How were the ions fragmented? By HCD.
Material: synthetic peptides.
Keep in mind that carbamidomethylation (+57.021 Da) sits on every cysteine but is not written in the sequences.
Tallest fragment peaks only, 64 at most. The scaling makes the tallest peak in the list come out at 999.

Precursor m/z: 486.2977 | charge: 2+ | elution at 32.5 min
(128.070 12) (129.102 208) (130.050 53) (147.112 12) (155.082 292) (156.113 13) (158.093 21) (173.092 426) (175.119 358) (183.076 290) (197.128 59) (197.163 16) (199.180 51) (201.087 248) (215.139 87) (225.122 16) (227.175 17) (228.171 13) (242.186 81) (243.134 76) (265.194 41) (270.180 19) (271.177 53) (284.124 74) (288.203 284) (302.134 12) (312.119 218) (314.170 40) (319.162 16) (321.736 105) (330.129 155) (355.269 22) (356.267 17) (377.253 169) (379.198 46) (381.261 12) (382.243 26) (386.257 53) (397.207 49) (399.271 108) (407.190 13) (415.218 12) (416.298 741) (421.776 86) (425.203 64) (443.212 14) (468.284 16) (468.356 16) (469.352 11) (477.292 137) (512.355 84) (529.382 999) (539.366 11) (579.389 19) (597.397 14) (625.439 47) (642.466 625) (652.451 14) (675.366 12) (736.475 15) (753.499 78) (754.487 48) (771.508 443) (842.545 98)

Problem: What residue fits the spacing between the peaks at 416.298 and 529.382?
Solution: Here the gap is 113.084, a match for leucine or isoleucine (L/I) with its residue mass of 113.084.

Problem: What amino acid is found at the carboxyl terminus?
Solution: Arginine [R].

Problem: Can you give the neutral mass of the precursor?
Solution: First m/z − 1.00728, then × 2: 970.581 Da.

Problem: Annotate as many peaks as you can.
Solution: 175.119 y1 +R, 288.203 y2 +L, 416.298 y3 +K, 529.382 y4 +L, 265.194 y4^2, 642.466 y5 +L, 321.736 y5^2, 771.508 y6 +E, 386.257 y6^2, 842.545 y7 +A, 421.776 y7^2, 201.087 b2 +EA, 330.129 b3 +E, 443.212 b4 +L, 158.093 y1-NH3, 271.177 y2-NH3, 399.271 y3-NH3, 512.355 y4-NH3, 625.439 y5-NH3, 753.499 y6-H2O, 754.487 y6-NH3, 377.253 y6-H2O^2, 183.076 b2-H2O, 312.119 b3-H2O, 425.203 b4-H2O, 173.092 a2, 302.134 a3, 415.218 a4, 477.292 precursor-H2O^2, 199.180 internal LL-CO, 215.139 internal EL-CO, 225.122 internal EL-H2O, 227.175 internal LL, 242.186 internal LK, 243.134 internal EL, 314.170 internal AEL, 355.269 internal LLK, 468.356 internal LLKL

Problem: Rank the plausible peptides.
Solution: EAELLKLR
Match confidence: 0.99

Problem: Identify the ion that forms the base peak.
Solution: Assignment for m/z 529.382: y4, i.e. the last 4 residues (LKLR), charge 1+.

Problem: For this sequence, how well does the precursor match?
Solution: Calculated m/z 486.2978 implies an error of -0.3 ppm.

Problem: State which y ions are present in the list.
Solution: y1, y2, y3, y4, y5, y6 and y7.